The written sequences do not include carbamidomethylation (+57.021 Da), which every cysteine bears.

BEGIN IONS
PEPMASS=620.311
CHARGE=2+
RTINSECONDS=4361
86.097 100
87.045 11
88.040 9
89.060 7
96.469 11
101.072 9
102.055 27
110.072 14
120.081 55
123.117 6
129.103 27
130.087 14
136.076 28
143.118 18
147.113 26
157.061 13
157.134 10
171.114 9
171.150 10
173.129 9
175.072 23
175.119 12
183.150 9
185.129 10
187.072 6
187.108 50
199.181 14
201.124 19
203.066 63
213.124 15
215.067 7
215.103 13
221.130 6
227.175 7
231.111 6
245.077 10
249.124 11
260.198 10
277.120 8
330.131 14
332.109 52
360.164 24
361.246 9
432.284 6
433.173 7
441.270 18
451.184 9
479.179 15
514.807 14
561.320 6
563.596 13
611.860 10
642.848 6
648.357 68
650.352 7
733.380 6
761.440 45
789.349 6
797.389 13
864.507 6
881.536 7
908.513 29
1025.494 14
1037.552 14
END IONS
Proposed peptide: SDEFLSEATLK
Posterior probability: 99%
Modifications: none; Elemental formula: C54H86N12O21; Backbone bonds with an ion: 9 of 10; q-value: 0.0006; Source protein: Cdk-1 (WBGene00106759, A0A454Y417); Location: 105-115; Taxon: Pristionchus pacificus
Matched peaks:
86.10	Imm-L/I
648.36	y6
203.07	b2
120.08	Imm-F
332.11	b3
761.44	y7
908.51	y8
102.06	Imm-E
129.10	y1-H2O
147.11	y1
175.07	a2
201.12	internal LS
479.18	b4
130.09	y1-NH3
1037.55	y9
249.12	internal EF-CO
245.08	internal DE
260.20	y2
173.13	internal LS-CO
451.18	a4
361.25	y3
88.04	Imm-D
277.12	internal EF
432.28	y4
561.32	y5

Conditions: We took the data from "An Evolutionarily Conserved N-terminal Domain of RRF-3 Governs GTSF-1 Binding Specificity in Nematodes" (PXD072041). The study covers Caenorhabditis briggsae and Pristionchus pacificus. The sample: material: whole animals (gravid adults); genotype: wild type; treatment: IgG control (rabbit IgG); time: adult; extract: immunoprecipitation. Enzyme used for proteolysis: trypsin. MS/MS on Q Exactive Plus, fragmentation by HCD.